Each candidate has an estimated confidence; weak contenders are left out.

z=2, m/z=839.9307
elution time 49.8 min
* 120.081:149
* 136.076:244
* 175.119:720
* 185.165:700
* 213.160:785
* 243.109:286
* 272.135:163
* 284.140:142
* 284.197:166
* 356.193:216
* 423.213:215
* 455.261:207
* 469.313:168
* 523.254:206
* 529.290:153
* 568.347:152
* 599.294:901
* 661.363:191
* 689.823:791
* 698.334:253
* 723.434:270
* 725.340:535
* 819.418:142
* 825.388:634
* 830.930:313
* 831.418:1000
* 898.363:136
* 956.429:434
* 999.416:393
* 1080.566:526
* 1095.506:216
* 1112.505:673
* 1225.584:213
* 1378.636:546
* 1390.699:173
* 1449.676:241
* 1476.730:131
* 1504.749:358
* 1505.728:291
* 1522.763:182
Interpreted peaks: imm F 120.081, imm Y 136.076, y1 175.119, a2 185.165, b2 213.160, y2-NH3 272.135, internal PW 284.140, b3 284.197, y4 599.294, y10-NH3(2+) 689.823, y10(2+) 698.334, b6 723.434, y11-NH3(2+) 725.340, y6 825.388, parent-H2O(2+) 830.930, parent-NH3(2+) 831.418, y7 956.429, b9 1080.566, y8-NH3 1095.506, y10-NH3 1378.636, b11 1390.699, y11-NH3 1449.676, b12 1504.749
Peptide call: VIAPWRMPEFYNR
Certainty: 99%
Modifications: none; Formula: C79H115N21O18S; Calculated monoisotopic mass: 1677.8450 Da; Mass error: +1.1 ppm; Intensity explained: 72%; Protein's organism: Homo sapiens; Stretches of unproven order: V1-I2, P4-R6, P8-E9, F10-Y11

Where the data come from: This one is from Homo sapiens. Proteolytic enzyme: trypsin. Precursors were fragmented using HCD.